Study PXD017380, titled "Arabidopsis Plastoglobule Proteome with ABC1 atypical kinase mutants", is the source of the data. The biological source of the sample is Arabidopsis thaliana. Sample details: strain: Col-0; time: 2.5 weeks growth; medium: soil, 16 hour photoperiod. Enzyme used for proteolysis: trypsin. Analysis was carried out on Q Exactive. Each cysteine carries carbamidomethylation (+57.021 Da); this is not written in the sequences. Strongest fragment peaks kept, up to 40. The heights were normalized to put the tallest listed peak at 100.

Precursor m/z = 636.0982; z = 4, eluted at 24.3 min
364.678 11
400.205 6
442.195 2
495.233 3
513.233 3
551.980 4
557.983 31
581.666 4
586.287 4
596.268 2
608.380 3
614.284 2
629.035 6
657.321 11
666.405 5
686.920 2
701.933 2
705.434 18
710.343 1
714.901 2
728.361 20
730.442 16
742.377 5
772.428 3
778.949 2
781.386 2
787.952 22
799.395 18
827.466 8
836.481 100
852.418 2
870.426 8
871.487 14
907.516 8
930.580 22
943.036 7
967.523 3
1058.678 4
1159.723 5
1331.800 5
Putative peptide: SKDSPAAAAAPDGATATKPKPPPIGPK
Est. probability: 99%
PTMs: none; Calculated mass: 2540.3599 Da; Explained intensity: 90%; Observed mass: 2540.364 Da; Termini: one end was not made by the enzyme
Assigned peaks: b8 2+ at 364.678 | b9 2+ at 400.205 | internal-PDGAT at 442.195 | internal-PDGATA at 513.233 | y17 3+ at 557.983 | y18 3+ at 581.666 | b6 at 586.287 | y6 at 608.380 | y20 3+ at 629.035 | b7 at 657.321 | y13 2+ at 666.405 | y14 2+ at 701.933 | y7 at 705.434 | b8-H2O at 710.343 | b8 at 728.361 | y15 2+ at 730.442 | y16-H2O 2+ at 778.949 | b9-H2O at 781.386 | y16 2+ at 787.952 | b9 at 799.395 | y17-H2O 2+ at 827.466 | y17 2+ at 836.481 | b10-H2O at 852.418 | b10 at 870.426 | y19 2+ at 907.516 | y9 at 930.580 | y20 2+ at 943.036 | y10 at 1058.678 | y11 at 1159.723 | y13 at 1331.800